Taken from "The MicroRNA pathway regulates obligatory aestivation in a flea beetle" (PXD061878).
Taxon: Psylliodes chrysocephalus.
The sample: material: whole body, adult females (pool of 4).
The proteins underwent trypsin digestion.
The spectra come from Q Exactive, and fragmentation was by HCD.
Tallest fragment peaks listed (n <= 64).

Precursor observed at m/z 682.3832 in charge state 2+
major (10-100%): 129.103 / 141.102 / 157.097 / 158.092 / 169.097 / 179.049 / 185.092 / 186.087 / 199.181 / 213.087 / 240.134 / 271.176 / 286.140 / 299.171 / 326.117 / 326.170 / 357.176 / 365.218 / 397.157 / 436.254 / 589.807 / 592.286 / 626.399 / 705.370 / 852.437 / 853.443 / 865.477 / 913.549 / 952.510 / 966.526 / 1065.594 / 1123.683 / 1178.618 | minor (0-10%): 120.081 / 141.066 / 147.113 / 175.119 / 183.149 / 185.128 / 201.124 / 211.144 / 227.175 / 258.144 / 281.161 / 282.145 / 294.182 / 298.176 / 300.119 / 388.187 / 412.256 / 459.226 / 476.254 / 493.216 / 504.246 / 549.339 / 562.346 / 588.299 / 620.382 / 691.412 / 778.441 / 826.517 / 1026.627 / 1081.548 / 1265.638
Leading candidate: NALISSSAALAAFK
How sure: very high
Molecular formula: C61H102N16O19
From protein: Indole-3-acetaldehyde oxidase (PSYICH_LOCUS11867, A0A9P0GDF5)
Residues: 764-777
Order not shown by the fragments: N1-A2
Identified fragments: 299.171 -> b3, 952.510 -> y10, 186.087 -> b2, 1065.594 -> y11, 158.092 -> a2, 271.176 -> a3, 865.477 -> y9, 129.103 -> y1-H2O, 436.254 -> y4, 365.218 -> y3, 282.145 -> b3-NH3, 778.441 -> y8, 120.081 -> immonium F, 412.256 -> b4, 281.161 -> b3-H2O, 294.182 -> y2, 147.113 -> y1, 620.382 -> y6, 691.412 -> y7, 549.339 -> y5